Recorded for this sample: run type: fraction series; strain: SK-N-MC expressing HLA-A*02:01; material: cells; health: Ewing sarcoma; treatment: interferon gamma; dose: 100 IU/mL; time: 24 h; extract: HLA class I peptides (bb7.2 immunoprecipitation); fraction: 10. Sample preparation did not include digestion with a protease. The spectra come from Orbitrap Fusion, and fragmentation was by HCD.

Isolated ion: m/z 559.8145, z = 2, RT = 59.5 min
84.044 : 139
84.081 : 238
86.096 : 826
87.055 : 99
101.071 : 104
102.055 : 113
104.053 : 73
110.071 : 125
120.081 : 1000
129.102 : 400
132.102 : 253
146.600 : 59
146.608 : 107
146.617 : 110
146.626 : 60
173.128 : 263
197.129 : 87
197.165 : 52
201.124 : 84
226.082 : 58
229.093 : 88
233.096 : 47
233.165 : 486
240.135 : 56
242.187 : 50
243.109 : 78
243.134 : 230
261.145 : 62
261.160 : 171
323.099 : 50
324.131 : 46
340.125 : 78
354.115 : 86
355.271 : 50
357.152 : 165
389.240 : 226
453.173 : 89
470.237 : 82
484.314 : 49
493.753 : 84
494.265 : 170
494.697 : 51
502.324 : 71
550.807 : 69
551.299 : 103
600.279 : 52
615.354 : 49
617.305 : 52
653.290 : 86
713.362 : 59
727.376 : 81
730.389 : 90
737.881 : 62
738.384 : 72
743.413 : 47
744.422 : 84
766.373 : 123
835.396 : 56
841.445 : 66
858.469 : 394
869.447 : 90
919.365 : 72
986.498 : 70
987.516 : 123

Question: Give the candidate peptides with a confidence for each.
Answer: FLNNQIKEL
P(correct): 0.85
Not ruled out: IFNNQLKEL 0.15
Different peptides fit this precursor.

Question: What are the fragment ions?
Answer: [(132.102, "y1"), (261.145, "y2"), (389.240, "y3"), (502.324, "y4"), (744.422, "y6"), (261.160, "b2"), (617.305, "b5"), (730.389, "b6"), (494.265, "b8++"), (243.134, "y2-H2O"), (484.314, "y4-H2O"), (600.279, "b5-NH3"), (713.362, "b6-NH3"), (233.165, "a2"), (550.807, "precursor-H2O++"), (551.299, "precursor-NH3++"), (229.093, "int(NN)"), (243.109, "int(NQ)"), (357.152, "int(NNQ)"), (470.237, "int(LNNQ)"), (84.044, "immonium E-H2O"), (84.081, "immonium K-NH3"), (86.096, "immonium L/I"), (87.055, "immonium N"), (101.071, "immonium Q"), (102.055, "immonium E"), (120.081, "immonium F")]
Looks chimeric with: KILEMQNEL, charge 2, m/z 559.30; its peaks: b2 242.187, b3 355.271, b5 615.354, b6 743.413, b8 986.498